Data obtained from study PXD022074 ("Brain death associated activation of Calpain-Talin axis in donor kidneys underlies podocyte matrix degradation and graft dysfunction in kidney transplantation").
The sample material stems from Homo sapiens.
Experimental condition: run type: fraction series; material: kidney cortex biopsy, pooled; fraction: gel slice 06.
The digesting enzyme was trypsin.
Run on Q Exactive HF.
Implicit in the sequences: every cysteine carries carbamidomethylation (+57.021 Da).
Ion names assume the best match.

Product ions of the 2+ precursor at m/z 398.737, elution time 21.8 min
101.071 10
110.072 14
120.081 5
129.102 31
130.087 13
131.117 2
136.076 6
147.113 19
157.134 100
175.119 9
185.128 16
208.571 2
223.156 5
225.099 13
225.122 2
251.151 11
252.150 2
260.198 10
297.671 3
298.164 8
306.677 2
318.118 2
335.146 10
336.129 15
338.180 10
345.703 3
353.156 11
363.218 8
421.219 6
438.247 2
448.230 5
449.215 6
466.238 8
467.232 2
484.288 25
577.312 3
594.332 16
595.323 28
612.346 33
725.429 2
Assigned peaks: y_1 +K at 147.113, y_2 +L at 260.198, y_4 +SH at 484.288, y_5 +Q at 612.346, y_5^2 at 306.677, y_6 +L at 725.429, y_6^2 at 363.218, b_2 +AL at 185.128, y_1-18 at 129.102, y_1-17 at 130.087, y_5-18 at 594.332, y_5-17 at 595.323, y_5-18^2 at 297.671, y_5-17^2 at 298.164, a_2 at 157.134, int(HL-28) at 223.156, int(SH) at 225.099, int(HL) at 251.151, int(QSH-18) at 335.146, int(SHL) at 338.180, int(QSH) at 353.156, int(LQSH) at 466.238, immonium Q at 101.071, immonium H at 110.072
Ranked matches:
  ALQSHLK, confident
Chemical formula: C35H61N11O10; Backbone bonds with an ion: 5 of 6; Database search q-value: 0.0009; Residues whose order the peaks leave open: S4-H5